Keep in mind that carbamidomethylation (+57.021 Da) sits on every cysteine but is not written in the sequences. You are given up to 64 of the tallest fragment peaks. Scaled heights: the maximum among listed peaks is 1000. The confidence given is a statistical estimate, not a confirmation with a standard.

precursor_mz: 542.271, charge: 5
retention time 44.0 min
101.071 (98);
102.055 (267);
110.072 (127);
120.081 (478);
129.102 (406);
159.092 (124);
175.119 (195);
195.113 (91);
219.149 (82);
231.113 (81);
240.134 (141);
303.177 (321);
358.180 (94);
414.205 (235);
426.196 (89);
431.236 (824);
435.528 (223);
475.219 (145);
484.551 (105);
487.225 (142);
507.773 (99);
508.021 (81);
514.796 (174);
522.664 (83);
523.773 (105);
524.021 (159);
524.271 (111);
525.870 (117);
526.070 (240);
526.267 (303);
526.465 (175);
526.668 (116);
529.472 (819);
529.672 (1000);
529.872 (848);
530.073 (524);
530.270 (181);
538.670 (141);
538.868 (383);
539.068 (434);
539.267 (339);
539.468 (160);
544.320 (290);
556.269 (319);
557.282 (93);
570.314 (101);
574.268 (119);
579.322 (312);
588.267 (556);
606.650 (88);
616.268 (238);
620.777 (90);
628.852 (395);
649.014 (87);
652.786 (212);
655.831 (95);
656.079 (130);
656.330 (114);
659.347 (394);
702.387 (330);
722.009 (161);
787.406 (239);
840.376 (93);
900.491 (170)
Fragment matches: 101.071 -> imm(Q), 102.055 -> imm(E), 110.072 -> imm(H), 120.081 -> imm(F), 175.119 -> y1, 303.177 -> y2, 358.180 -> b3, 414.205 -> y3-17, 431.236 -> y3, 435.528 -> b10^3, 484.551 -> b11^3, 487.225 -> b4, 514.796 -> y8^2, 529.472 -> prec-64^5, 529.672 -> prec-64^5 iso1, 529.872 -> prec-64^5 iso2, 530.073 -> prec-64^5 iso3, 538.670 -> prec-18^5, 538.868 -> prec-17^5, 539.068 -> prec-17^5 iso1, 539.267 -> prec-17^5 iso2, 539.468 -> prec-17^5 iso3, 544.320 -> y4, 570.314 -> y9-18^2, 579.322 -> y9^2, 588.267 -> b9^2, 616.268 -> b5, 628.852 -> y10^2, 649.014 -> y15^3, 652.786 -> b10^2, 659.347 -> y5, 702.387 -> y11^2, 722.009 -> b17^3, 787.406 -> y6, 840.376 -> b13^2, 900.491 -> y7
Peptide matches:
* SNREEM(+15.99)KFHEFVEKLQDIQQR: 99%
Formula: C116H183N35O38S
Calculated monoisotopic mass: 2706.3184 Da
Intensity explained: 74%
Species: Homo sapiens
Measured neutral mass: 2706.319 Da

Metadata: Organism(s): Homo sapiens. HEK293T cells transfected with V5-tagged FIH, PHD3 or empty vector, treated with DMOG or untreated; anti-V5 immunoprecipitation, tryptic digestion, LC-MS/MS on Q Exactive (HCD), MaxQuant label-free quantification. Sample details: strain: HEK293T; medium: DMEM with 10% fetal calf serum and 2 mM glutamine; method: Q Exactive, HCD, label-free. The digest was prepared with trypsin. Ions fragmented via HCD.